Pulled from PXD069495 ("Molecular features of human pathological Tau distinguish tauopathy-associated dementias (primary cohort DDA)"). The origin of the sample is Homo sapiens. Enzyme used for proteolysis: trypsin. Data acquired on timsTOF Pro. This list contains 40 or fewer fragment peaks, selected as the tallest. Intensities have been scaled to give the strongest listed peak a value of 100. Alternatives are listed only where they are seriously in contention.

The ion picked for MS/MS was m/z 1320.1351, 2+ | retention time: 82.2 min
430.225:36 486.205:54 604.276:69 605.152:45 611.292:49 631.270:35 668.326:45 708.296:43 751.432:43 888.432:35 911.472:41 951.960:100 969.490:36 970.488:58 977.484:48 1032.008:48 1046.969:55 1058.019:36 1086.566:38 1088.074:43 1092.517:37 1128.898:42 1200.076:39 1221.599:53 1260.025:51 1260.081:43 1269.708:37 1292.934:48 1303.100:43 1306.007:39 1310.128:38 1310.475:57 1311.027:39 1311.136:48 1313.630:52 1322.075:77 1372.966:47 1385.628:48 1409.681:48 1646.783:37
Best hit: LEGDLTGPSVGVEVPDVELEC[Propionamide]PDAK
Posterior probability: 60%
Also possible: n/a
Fragment annotation:
* 430.225 = y4
* 604.276 = y5
* 977.484 = y18^2
* 969.490 = b10
* 611.292 = b6-H2O
* 668.326 = b7-H2O
* 1311.136 = prec-H2O^2